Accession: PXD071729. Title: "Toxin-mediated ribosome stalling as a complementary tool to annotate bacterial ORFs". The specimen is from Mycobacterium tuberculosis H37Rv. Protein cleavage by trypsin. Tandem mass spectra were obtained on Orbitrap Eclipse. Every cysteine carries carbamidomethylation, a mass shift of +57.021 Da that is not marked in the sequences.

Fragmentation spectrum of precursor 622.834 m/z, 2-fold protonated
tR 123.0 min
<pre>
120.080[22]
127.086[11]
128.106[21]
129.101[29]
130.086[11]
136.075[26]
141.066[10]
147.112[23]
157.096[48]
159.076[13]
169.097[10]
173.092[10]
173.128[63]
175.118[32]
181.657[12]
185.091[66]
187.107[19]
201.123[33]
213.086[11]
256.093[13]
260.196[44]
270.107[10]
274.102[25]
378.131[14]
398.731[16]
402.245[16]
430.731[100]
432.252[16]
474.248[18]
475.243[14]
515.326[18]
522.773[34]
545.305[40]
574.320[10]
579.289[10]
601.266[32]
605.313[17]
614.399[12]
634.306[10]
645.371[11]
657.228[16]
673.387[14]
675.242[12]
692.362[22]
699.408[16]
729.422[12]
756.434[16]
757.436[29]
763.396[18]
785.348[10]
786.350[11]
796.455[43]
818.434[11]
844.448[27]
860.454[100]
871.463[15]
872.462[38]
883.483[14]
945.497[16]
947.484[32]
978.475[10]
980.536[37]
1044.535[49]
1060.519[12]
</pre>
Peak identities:
147.112	y1
260.196	y2
692.362	y6
763.396	y7
860.454	y8
430.731	y8^2
947.484	y9
474.248	y9^2
1044.535	y10
522.773	y10^2
201.123	b2
129.101	y1-H2O
130.086	y1-NH3
796.455	y8-CH4SO
398.731	y8-CH4SO^2
883.483	y9-CH4SO
980.536	y10-CH4SO
173.128	a2
601.266	PALM[Oxidation]GD internal
Putative IDs:
1) VTPSPALM[Oxidation]GDLK, 99%
Modified residues: oxidation on M8; Formula: C54H93N13O18S; Explained intensity: 47%; Protein: DNA polymerase III subunit alpha (dnaE1, P9WNT7); Protein positions: 1163-1174; Species: Mycobacterium tuberculosis; Order taken from the database: V1-T2, L7-D10